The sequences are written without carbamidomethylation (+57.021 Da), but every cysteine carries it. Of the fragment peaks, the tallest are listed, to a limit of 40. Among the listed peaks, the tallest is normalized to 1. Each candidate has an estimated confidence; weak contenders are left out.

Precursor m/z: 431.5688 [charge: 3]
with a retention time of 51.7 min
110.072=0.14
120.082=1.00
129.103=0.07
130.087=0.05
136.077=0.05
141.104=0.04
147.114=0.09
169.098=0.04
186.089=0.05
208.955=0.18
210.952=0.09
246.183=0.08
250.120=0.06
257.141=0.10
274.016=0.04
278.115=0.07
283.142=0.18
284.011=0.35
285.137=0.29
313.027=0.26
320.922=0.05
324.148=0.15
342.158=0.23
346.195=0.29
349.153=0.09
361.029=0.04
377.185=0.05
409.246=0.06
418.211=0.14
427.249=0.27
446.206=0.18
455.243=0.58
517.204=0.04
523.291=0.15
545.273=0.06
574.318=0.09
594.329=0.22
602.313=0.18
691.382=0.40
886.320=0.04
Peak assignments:
147.114 y1 +K
246.183 y2 +V
409.246 y3 +Y
523.291 y4 +N
594.329 y5 +A
691.382 y6 +P
346.195 y6²⁺
129.103 y1-H2O
130.087 y1-NH3
283.142 internal PAN
349.153 internal ANY
377.185 internal NYV
446.206 internal PANY
545.273 internal PANYV
120.082 imm F
136.077 imm Y
Best hit: (carb)-QIGIFPANYVK 90%
Modifications: carbamylation on the N-terminus; Calculated monoisotopic mass: 1291.6925 Da; Share of listed intensity explained: 46%; Bond coverage: 6 of 10; Source protein: SH3 domain-containing protein 19 (SH3D19, Q5HYK7); Location: 540-550; Protein's organism: Homo sapiens; Precursor neutral mass: 1291.685 Da

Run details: Sample from Homo sapiens. Fragment ions were generated by HCD.